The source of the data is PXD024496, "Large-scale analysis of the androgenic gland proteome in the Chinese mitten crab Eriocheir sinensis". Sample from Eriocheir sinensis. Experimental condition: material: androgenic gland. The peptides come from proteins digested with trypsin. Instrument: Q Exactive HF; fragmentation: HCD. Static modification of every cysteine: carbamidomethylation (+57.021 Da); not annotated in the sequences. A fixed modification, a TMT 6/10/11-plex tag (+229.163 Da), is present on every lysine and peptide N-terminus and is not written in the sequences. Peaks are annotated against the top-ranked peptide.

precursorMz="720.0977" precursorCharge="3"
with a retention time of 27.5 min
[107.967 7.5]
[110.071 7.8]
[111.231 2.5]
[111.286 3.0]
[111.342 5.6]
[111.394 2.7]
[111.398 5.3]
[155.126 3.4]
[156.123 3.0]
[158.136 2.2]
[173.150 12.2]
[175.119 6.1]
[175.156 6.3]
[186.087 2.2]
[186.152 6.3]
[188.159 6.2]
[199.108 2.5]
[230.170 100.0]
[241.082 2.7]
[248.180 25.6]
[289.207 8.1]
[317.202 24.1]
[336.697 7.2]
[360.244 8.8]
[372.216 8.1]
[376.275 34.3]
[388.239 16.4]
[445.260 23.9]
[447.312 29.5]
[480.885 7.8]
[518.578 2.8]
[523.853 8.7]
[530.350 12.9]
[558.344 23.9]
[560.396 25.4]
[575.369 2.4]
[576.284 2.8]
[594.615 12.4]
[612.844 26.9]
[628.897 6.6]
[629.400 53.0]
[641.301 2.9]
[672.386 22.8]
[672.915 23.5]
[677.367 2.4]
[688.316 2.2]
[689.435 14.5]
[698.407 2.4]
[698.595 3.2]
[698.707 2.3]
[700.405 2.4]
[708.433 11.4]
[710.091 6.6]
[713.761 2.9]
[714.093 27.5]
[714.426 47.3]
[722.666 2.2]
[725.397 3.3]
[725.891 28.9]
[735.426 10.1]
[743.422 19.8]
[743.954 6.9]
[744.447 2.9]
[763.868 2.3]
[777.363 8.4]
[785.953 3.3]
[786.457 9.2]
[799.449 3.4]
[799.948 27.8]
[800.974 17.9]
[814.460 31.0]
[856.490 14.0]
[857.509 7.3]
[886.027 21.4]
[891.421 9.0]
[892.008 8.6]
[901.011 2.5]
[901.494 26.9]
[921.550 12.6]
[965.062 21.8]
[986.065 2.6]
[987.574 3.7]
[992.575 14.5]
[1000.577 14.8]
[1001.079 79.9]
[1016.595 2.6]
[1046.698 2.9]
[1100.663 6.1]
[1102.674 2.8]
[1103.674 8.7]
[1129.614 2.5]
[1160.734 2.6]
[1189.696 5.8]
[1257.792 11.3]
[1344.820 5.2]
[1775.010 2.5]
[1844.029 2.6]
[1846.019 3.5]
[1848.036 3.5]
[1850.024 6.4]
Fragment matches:
cleaved tag 230.170
y(7)++ 629.400
precursor-NH3+++ 714.426
y(1)+ 376.275
b(7)+ 814.460
y(2)+ 447.312
b(12)++ 799.948
precursor-H2O+++ 714.093
b(8)+ 901.494
y(3)+ 560.396
b(1)+ 317.202
b(3)+ 445.260
b(4)+ 558.344
y(8)++ 672.915
b(5)+ 672.386
y(13)++ 886.027
b(6)+ 743.422
y(11)++ 800.974
b(2)+ 388.239
y(4)+ 689.435
b(13)++ 856.490
a(4)+ 530.350
y(14)++ 921.550
y(9)++ 708.433
y(7)+ 1257.792
b(11)++ 735.426
a(2)+ 360.244
y(5)++ 523.853
b(14)++ 892.008
a(1)+ 289.207
y(12)++ 857.509
y(10)++ 743.954
y(8)+ 1344.820
y(5)+ 1046.698
y(6)+ 1160.734
internal PNKE 698.407
internal NA 186.087
Sequences that fit:
  SAGINAASPNKELAK (confidence 99%)
PTMs: only the fixed ones | Theoretical neutral mass: 2157.2726 Da | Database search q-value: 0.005 | Protein match: Maltose/maltodextrin-binding periplasmic protein (malE, P0AEX9) | Precursor neutral mass: 2157.271 Da | Termini: one end was not made by the enzyme | Order taken from the database: none